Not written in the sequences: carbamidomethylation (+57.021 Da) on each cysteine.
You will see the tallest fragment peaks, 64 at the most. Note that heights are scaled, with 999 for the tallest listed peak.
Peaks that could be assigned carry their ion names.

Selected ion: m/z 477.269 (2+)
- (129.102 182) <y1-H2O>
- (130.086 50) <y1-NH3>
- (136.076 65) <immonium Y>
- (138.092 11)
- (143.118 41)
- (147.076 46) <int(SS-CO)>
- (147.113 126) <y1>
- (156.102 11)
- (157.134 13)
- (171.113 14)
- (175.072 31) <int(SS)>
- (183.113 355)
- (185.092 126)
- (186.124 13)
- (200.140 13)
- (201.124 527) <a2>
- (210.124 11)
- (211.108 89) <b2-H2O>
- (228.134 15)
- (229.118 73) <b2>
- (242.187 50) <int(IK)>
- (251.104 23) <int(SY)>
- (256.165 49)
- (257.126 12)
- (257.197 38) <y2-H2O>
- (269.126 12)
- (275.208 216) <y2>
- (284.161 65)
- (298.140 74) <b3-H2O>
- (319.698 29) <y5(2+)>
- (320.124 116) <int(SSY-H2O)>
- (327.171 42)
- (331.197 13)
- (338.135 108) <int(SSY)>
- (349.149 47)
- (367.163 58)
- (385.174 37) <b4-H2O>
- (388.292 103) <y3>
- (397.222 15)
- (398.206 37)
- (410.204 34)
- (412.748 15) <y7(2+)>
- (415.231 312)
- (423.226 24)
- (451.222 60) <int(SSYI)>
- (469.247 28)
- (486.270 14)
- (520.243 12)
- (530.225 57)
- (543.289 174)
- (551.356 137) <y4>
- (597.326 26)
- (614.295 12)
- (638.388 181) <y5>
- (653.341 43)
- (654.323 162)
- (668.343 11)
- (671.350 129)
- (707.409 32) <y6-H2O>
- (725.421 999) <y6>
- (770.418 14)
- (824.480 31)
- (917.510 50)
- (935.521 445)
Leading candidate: EVSSYIKK - 99%
Mods: none | Formula: C43H72N10O14 | Calculated monoisotopic mass: 952.5229 Da | Explained intensity: 57% | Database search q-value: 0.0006 | Stretches of unproven order: none

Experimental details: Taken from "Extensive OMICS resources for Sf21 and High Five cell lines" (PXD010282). The study's record names Spodoptera frugiperda and Trichoplusia ni. Sample conditions: strain: High Five; material: cells; extract: tryptic peptides, high pH reversed-phase prefractionated; method: MaxQuant Andromeda peak list, HCD FTMS. The sample was digested using trypsin. Where isotope peaks gave a fragment's charge, it was converted to its singly charged m/z.